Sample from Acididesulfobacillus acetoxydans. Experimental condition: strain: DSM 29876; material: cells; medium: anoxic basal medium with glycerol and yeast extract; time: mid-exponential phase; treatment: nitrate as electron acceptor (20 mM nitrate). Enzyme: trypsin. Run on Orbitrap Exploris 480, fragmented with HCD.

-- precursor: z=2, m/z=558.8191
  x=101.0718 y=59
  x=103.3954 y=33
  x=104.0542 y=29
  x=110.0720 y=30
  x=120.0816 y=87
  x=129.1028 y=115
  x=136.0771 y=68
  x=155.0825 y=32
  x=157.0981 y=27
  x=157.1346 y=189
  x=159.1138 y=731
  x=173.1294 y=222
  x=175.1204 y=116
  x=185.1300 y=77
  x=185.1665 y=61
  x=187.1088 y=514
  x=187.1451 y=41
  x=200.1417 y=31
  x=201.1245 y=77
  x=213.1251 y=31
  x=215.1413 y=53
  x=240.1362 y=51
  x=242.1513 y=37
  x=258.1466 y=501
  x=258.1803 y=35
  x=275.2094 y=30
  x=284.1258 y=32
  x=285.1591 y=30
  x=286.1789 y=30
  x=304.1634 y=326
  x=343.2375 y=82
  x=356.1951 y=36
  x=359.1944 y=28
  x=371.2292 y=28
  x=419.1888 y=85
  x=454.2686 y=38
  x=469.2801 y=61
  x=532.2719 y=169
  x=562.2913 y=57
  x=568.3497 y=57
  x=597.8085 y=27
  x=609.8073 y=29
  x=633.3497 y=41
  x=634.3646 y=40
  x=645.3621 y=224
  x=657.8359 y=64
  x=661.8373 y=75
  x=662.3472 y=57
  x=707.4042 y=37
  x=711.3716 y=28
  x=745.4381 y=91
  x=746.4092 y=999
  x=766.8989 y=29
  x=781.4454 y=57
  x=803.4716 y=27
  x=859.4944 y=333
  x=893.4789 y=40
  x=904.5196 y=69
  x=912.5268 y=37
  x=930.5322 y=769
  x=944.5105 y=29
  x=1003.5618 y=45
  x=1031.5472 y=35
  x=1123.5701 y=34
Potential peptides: {"SVAITLLDER": "very high"}
Modified residues: none | Elemental formula: C48H85N13O17 | Calculated monoisotopic mass: 1115.6186 Da | Precursor error: +4.5 ppm | Matched intensity: 68% | Bonds covered: 8 of 9 | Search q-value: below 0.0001 | Protein match: DNA gyrase subunit B (gyrB, A0A8S0WL58) | Taxon: Acididesulfobacillus acetoxydans | Residues the ladder does not order: S1-V2
Ions assigned: 159.1138: a2, 175.1204: y1, 187.1088: b2, 187.1451: internal IT-CO, 215.1413: internal IT, 240.1362: b3-H2O, 258.1466: b3, 286.1789: internal AIT, 304.1634: y2, 343.2375: a4, 371.2292: b4, 419.1888: y3, 454.2686: b5-H2O, 532.2719: y4, 645.3621: y5, 746.4092: y6, 859.4944: y7, 912.5268: y8-H2O, 930.5322: y8
Further peaks fit a co-eluting peptide: LAGGVAVIQVGAATETEMKEKK (4+, m/z 558.31): 185.1300: b2, 242.1513: b3, 275.2094: y2, 469.2801: b6, 568.3497: b7, 893.4789: y7, 1123.5701: y9